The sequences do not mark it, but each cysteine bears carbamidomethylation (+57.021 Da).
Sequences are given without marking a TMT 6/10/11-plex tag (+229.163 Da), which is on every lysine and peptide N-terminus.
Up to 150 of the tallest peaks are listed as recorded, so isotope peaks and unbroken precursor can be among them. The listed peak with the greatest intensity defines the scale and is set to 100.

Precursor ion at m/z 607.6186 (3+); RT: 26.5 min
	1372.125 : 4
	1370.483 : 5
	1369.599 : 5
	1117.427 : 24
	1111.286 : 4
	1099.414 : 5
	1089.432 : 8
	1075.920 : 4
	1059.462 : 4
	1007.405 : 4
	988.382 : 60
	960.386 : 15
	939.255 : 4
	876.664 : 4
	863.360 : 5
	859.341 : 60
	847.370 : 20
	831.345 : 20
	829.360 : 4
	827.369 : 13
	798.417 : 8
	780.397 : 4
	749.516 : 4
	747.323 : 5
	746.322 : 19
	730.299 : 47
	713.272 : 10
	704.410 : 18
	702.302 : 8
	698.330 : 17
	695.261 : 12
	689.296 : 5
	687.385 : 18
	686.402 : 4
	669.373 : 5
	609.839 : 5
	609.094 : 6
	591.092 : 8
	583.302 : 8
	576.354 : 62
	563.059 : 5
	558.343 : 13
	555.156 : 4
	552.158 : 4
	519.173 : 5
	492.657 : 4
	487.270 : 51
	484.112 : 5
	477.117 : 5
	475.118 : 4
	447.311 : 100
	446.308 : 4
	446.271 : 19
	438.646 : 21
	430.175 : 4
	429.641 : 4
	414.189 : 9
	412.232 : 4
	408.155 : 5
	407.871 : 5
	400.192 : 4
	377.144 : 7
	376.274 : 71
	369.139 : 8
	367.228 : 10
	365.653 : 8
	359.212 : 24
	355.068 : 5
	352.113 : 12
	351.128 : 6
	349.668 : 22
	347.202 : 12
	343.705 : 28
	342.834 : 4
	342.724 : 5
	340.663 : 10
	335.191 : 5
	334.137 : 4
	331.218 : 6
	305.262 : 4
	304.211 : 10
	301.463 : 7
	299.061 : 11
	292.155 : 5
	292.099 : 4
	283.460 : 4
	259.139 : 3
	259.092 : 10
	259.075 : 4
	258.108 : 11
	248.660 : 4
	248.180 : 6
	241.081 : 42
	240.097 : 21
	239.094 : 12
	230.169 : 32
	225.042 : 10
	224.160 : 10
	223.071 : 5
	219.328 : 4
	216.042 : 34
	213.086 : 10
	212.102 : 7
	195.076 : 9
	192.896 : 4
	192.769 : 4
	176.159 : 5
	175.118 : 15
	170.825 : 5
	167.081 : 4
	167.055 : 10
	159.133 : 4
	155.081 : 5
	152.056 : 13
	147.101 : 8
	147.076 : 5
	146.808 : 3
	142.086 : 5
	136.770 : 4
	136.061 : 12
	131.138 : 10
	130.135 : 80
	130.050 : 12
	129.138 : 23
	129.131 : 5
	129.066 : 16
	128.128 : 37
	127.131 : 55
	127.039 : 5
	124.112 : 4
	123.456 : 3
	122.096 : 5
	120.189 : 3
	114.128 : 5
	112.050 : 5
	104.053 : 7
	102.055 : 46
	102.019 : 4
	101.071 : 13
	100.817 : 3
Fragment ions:
m/z 376.274: y1 +K
m/z 447.311: y2 +A
m/z 224.160: y2^2+
m/z 576.354: y3 +E
m/z 704.410: y4 +Q
m/z 359.212: b1 +E
m/z 487.270: b2 +Q
m/z 730.299: b3 +Y(+79.97)
m/z 859.341: b4 +E
m/z 988.382: b5 +E
m/z 1117.427: b6 +E
m/z 558.343: y3-H2O
m/z 686.402: y4-H2O
m/z 687.385: y4-NH3
m/z 343.705: y4-H2O^2+
m/z 713.272: b3-NH3
m/z 1099.414: b6-H2O
m/z 331.218: a1
m/z 702.302: a3
m/z 831.345: a4
m/z 960.386: a5
m/z 1089.432: a6
m/z 240.097: internal-EQ-H2O
m/z 241.081: internal-EE-H2O
m/z 258.108: internal-EQ
m/z 259.092: internal-EE
m/z 101.071: Imm-Q
m/z 102.055: Imm-E
m/z 216.042: Imm-Y(ph)
m/z 230.169: intact tag
m/z 127.131: tag reporter
m/z 128.128: tag reporter
m/z 129.131: tag reporter
m/z 129.138: tag reporter
m/z 130.135: tag reporter
m/z 131.138: tag reporter
Suggested sequence: EQY(+79.97)EEEQEAK
Match confidence: almost certain
Modified residues: phosphorylation on Y3
Chemical formula: C69[13C]8H120N15[15N]2O31P
Theoretical neutral mass: 1819.8283 Da
Cleavages seen: 9 of 9
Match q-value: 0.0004
Order not shown by the fragments: none

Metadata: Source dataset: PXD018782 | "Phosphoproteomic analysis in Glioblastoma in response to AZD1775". This one is from Homo sapiens. Proteins were digested with trypsin. The spectra were recorded with HCD fragmentation.